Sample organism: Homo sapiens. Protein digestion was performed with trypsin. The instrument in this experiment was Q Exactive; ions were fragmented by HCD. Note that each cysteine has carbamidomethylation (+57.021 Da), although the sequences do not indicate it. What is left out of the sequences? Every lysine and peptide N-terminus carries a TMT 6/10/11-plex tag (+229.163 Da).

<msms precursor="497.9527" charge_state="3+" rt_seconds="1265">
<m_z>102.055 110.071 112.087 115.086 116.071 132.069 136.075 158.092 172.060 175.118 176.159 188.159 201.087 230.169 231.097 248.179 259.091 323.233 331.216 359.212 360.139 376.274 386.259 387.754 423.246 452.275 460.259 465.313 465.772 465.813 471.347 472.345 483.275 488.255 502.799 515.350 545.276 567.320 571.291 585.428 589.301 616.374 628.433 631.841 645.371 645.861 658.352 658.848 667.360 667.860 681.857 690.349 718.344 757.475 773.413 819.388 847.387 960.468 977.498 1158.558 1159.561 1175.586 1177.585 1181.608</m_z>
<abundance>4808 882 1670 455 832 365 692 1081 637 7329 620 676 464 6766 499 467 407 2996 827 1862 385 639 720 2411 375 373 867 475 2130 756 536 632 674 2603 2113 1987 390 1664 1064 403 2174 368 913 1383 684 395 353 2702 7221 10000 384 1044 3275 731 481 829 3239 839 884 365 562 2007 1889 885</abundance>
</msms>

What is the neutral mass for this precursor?
Applying (m/z − 1.00728) × 3 yields 1490.836 Da.

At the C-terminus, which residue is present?
Arginine [R].

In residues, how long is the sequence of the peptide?
The peptide has 8 residues.

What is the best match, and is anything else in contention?
EETEELKR
Certainty: 99%

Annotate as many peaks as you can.
- 175.118: y1
- 230.169: intact tag
- 102.055: E immonium
- 718.344: b4
- 847.387: b5
- 323.233: y3 2+
- 488.255: b2
- 387.754: y4 2+
- 589.301: b3
- 502.799: y6 2+
- 515.350: y2-NH3
- 359.212: b1
- 112.087: R-NH3 immonium
- 567.320: y7 2+
- 158.092: y1-NH3
- 571.291: b3-H2O
- 690.349: a4
- 628.433: y3-NH3
- 460.259: a2
- 960.468: b6
- 819.388: a5
- 331.216: a1
- 757.475: y4-NH3
- 360.139: internal-ETE
- 452.275: y5 2+